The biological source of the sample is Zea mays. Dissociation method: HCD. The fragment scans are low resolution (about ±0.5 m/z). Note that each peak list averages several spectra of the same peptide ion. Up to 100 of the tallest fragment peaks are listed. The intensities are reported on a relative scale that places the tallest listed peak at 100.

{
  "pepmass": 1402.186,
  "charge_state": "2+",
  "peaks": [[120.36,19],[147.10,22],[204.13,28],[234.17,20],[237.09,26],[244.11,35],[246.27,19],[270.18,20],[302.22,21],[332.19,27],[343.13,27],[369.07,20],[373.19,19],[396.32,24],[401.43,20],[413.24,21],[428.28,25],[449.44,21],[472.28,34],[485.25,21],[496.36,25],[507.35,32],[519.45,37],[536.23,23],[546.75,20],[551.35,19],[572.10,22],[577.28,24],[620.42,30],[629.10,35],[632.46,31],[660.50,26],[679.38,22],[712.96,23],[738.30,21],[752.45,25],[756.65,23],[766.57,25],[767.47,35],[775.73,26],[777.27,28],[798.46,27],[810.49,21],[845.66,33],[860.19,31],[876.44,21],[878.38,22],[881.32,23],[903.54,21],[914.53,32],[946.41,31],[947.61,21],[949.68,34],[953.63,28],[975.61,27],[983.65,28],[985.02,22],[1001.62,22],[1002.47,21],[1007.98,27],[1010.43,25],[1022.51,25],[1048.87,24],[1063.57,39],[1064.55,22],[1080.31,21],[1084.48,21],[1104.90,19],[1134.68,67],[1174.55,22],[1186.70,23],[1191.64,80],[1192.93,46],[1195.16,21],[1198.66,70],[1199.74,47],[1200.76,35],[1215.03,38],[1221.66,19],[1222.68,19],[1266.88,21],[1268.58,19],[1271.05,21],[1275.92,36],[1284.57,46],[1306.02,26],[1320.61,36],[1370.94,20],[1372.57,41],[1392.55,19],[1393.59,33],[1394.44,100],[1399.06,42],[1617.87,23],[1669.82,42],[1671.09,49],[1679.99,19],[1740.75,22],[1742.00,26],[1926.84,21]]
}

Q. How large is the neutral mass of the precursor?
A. The m/z less the proton mass (1.00728), all multiplied by 2, is 2802.357 Da.

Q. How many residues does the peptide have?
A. Residues: 27.

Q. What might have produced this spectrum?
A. HVGPGVLSMANAGPNTNGSQFFIC[Carbamidomethyl]TVK [secure]

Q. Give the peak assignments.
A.
m/z 147.10: y1
m/z 246.27: y2
m/z 507.35: y4
m/z 620.42: y5
m/z 767.47: y6
m/z 914.53: y7
m/z 1186.70: y10
m/z 1669.82: y15
m/z 1740.75: y16
m/z 1284.57: y25^2
m/z 237.09: b2
m/z 660.50: b7
m/z 878.38: b9
m/z 949.68: b10
m/z 1063.57: b11
m/z 1134.68: b12
m/z 1191.64: b13
m/z 752.45: b16^2
m/z 1617.87: b17
m/z 373.19: b4-H2O
m/z 1174.55: b13-NH3
m/z 632.46: a7
m/z 1393.59: p-H2O^2
m/z 1064.55: b11 iso1

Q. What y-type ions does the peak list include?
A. y1, y2, y4, y5, y6, y7, y10, y15, y16 and y25.

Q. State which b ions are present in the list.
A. b2, b7, b9, b10, b11, b12, b13, b16 and b17.

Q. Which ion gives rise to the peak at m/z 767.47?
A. For m/z 767.47, the assignment is y6: the last 6 residues (FICTVK), charge 1+.